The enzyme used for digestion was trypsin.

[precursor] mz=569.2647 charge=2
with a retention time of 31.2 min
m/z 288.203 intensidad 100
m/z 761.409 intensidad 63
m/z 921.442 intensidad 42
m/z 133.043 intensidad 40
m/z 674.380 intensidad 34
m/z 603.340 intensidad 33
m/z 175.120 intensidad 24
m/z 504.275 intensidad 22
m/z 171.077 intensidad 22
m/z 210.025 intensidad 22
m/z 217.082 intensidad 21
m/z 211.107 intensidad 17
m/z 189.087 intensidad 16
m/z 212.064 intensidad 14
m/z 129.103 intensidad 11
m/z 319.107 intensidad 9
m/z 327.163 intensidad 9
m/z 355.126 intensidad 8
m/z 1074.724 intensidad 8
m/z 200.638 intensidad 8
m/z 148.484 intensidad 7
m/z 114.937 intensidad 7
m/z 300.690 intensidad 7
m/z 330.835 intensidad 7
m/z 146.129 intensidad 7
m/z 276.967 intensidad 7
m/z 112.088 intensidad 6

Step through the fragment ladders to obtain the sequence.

Precursor record: m/z 569.2647 | charge 2+ | neutral mass 1136.515 Da.

y ladder from the C-terminus, baseline water + proton = 19.018:
y1 175.120: +156.102 = R
y2 288.203: +113.083 = L/I
y4 504.275: +216.072 = tentatively D + T, or E + S, order unknown
y5 603.340: +99.065 = V
y6 674.380: +71.040 = A
y7 761.409: +87.029 = S
y8 921.442: +160.033 = C(+57.02)
The whole peptide (MH+) lies 216.08 above the last y ion, matching tentatively D + T, or E + S, order unknown

So far the sequence reads {216.08}C[Carbamidomethyl]SAV{216.072}LR, with masses in place of the unread parts. Mass does not tell L from I, so L stands for either.

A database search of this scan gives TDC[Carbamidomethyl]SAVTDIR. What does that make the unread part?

TD weighs 216.075, for the gap of 216.08.
TD weighs 216.075, for the gap of 216.072.
Peptide mass: 1136.513 Da (calculated).

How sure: confident, 99%
Peak annotations:
mz,ion
112.088,imm R-17
133.043,imm C(cam)
175.120,y1
189.087,a2
217.082,b2
288.203,y2
319.107,int C[Carbamidomethyl]SA
504.275,y4
603.340,y5
674.380,y6
761.409,y7
921.442,y8